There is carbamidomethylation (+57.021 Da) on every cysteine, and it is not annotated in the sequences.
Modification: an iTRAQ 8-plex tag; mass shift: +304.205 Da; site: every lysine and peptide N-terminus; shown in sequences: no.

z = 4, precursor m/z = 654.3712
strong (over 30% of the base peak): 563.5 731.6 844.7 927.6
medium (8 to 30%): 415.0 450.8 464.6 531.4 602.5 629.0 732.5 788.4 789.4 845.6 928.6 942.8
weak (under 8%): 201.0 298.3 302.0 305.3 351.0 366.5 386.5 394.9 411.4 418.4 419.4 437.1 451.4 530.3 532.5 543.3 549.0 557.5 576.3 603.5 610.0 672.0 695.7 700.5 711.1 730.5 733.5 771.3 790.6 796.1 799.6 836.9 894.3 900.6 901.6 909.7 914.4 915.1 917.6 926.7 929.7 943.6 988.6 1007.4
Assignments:
* 788.4 = y_7
* 394.9 = y_7²⁺
* 796.1 = y_12²⁺
* 844.7 = y_13²⁺
* 563.5 = y_13³⁺
* 942.8 = y_15²⁺
* 629.0 = y_15³⁺
* 672.0 = y_16³⁺
* 695.7 = y_17³⁺
* 418.4 = b_1
* 531.4 = b_2
* 602.5 = b_3
* 731.6 = b_4
* 415.0 = b_5²⁺
* 927.6 = b_6
* 464.6 = b_6²⁺
* 914.4 = b_12²⁺
* 771.3 = y_7-NH3
* 419.4 = b_1 M+1
* 532.5 = b_2 M+1
* 603.5 = b_3 M+1
* 732.5 = b_4 M+1
* 789.4 = y_7 M+1
* 928.6 = b_6 M+1
Assignment: LLAEPVPGIKAEPDESNAR, probability 99%
Calculated monoisotopic mass: 2613.4587 Da; Explained intensity: 81%; Cleavages seen: 8 of 18; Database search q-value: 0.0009

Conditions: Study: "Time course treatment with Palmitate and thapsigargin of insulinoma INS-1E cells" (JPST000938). Organism of origin: Rattus rattus. Sample details: material: INS-1E insulinoma cells; strain: INS-1E. Enzymatic digestion was performed using trypsin. The mass spectrometer used was LTQ Orbitrap Velos, with CID as the fragmentation method. Fragments were measured at unit resolution, so match them within 0.5 m/z.